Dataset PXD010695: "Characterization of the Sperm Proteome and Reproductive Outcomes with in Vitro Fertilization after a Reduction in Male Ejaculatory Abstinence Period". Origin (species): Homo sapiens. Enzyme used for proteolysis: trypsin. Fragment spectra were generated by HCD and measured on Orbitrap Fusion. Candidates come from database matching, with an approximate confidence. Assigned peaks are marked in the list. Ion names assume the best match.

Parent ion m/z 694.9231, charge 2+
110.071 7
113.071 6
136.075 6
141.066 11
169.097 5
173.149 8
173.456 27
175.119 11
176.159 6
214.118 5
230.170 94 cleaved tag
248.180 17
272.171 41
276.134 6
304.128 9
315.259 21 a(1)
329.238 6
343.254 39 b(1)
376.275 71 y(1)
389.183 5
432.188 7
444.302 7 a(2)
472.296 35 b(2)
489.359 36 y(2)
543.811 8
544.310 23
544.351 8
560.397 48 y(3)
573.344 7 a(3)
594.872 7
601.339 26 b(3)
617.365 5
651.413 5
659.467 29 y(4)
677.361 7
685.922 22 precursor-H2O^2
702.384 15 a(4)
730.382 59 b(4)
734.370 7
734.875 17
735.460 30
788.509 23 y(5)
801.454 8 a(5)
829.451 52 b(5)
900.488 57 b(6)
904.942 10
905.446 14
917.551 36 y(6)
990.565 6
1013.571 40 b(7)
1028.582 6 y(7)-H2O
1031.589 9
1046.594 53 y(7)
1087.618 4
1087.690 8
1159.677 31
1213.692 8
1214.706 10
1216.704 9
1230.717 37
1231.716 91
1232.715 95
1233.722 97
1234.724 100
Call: [TMT6plex]-LEEEVALK[TMT6plex] (99%)
Backbone bonds with an ion: 7 of 7 | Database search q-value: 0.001 | Protein match: Serine/threonine-protein phosphatase 2B catalytic subunit gamma isoform (PPP3CC, P48454) | Position in protein: 52-59 | Measured neutral mass: 1387.832 Da | Residues the ladder does not order: none